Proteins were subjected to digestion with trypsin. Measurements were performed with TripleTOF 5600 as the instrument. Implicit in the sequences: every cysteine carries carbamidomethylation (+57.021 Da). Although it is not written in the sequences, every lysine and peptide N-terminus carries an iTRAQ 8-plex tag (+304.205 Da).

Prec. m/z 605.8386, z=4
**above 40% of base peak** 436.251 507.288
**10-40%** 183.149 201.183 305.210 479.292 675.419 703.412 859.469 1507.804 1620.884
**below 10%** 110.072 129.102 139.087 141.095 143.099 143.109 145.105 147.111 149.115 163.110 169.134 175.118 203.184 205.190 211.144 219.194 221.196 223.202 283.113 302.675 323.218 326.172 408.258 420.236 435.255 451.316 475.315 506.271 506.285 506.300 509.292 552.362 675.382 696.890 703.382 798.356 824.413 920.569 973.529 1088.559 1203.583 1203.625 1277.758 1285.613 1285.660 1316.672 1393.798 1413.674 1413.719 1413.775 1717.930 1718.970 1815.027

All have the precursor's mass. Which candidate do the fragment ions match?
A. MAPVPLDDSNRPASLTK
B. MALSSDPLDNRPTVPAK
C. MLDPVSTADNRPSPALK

Answer A: MAPVPLDDSNRPASLTK. Ion types: b and y; matched: 12 for A, 3 for B and 2 for C.

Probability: 0.99
Labelled peaks: b2 = 507.288; b1 = 436.251; b4 = 703.412; y11 = 1507.804; internal-PL-CO = 183.149; a4 = 675.419; cleaved tag = 305.210; y13²⁺ = 859.469; y12 = 1620.884; a2 = 479.292; y1 = 451.316; a1 = 408.258; y9 = 1277.758; y2 = 552.362; y10²⁺ = 696.890; internal-PLD = 326.172; internal-PL = 211.144; y6 = 920.569; y13 = 1717.930